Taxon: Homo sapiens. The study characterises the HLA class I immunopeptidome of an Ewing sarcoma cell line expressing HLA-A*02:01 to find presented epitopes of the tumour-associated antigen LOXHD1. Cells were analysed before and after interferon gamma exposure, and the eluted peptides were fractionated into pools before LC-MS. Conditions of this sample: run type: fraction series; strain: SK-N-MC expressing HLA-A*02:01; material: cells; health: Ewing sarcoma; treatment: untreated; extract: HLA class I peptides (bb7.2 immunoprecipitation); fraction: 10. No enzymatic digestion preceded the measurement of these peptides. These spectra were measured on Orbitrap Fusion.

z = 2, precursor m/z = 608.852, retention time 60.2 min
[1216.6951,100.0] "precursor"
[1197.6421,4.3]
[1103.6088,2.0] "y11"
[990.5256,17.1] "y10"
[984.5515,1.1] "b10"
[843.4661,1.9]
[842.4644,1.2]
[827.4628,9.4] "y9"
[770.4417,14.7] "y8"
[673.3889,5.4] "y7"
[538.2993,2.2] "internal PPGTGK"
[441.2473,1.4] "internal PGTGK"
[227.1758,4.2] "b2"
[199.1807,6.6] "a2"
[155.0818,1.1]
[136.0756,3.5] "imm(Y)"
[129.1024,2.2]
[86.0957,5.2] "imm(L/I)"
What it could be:
#1 LLYGPPGTGKTL (50%)
#2 ILYGPPGTGKTL (50%)